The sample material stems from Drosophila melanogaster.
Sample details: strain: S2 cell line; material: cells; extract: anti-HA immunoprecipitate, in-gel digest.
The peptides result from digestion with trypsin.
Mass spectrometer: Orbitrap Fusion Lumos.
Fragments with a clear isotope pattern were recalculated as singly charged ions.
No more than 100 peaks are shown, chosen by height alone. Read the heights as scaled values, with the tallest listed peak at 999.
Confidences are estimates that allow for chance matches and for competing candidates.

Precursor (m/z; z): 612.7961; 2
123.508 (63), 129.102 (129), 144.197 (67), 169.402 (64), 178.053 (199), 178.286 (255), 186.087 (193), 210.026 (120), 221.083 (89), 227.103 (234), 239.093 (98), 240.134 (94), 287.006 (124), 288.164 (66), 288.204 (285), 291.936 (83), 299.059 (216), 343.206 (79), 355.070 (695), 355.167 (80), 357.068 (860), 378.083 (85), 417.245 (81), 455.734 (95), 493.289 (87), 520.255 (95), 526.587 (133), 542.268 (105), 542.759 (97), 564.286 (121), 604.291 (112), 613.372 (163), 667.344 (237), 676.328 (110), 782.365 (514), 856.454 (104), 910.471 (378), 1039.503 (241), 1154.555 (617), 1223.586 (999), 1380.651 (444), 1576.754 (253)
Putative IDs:
* ANEKDSYELR, 0.99
Modifications: none
Formula: C51H81N15O20
Monoisotopic mass: 1223.5782 Da
Cleavages seen: 6 of 9
From protein: Large ribosomal subunit protein eL22 (RpL22, P50887)
Residues: 275-284
Organism: Drosophila melanogaster
Cleavage: one end was not made by the enzyme
Explained peaks: 782.365: y6, 288.204: y2, 1039.503: y8, 667.344: y5, 186.087: b2, 520.255: y8++, 455.734: y7++, 417.245: y3